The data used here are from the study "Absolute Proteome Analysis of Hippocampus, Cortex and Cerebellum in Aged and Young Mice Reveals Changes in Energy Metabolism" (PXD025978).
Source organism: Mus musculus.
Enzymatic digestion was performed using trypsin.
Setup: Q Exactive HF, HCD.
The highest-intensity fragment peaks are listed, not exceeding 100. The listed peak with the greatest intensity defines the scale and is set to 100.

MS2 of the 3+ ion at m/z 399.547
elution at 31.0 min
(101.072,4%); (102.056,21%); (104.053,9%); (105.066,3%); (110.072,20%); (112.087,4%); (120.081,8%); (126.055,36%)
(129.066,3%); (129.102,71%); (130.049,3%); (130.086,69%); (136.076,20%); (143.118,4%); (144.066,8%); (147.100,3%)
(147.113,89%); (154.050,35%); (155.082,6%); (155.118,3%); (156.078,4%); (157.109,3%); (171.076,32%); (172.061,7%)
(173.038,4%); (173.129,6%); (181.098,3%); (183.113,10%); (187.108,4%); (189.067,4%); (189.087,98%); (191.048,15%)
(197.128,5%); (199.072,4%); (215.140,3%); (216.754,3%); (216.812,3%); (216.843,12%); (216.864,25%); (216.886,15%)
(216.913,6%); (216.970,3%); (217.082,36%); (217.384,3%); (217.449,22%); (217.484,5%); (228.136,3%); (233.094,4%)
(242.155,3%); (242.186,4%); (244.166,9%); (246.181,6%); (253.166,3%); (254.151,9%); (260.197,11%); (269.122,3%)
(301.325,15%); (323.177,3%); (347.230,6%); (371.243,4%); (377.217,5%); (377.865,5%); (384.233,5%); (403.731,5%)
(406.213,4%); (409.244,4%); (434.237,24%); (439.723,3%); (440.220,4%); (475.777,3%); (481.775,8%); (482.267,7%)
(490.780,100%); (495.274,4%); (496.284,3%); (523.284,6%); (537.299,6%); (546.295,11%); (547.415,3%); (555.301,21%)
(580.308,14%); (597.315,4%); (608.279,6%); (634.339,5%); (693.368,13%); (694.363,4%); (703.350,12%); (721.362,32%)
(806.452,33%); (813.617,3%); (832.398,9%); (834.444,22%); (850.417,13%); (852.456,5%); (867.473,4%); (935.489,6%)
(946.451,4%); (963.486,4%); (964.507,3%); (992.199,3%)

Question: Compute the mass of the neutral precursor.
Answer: That works out to 1195.619 Da: (m/z − 1.00728) × 3.

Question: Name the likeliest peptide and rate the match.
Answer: SELNRYSSLK (prob. 0.99)

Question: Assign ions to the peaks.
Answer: y8++ 490.78, a2 189.09, y1 147.11, y1-H2O 129.10, y1-NH3 130.09, b2 217.08, y7++ 434.24, immonium E 102.06, y9++ 555.30, immonium Y 136.08, y2 260.20, y9-H2O++ 546.30, b7-H2O 832.40, y8-H2O++ 481.78, y8-NH3++ 482.27, y3 347.23, y6++ 377.22, internal LNR 384.23, y7 867.47, immonium R-NH3 112.09, y2-H2O 242.19, b2-H2O 199.07, internal LN 228.14

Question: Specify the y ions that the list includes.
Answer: y1, y2, y3, y6, y7, y8 and y9.

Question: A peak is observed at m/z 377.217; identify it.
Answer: The signal at m/z 377.217 corresponds to y6++, namely the last 6 residues (RYSSLK), charge 2+.

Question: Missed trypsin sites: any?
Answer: Cleavage did not occur after R5; the total is 1.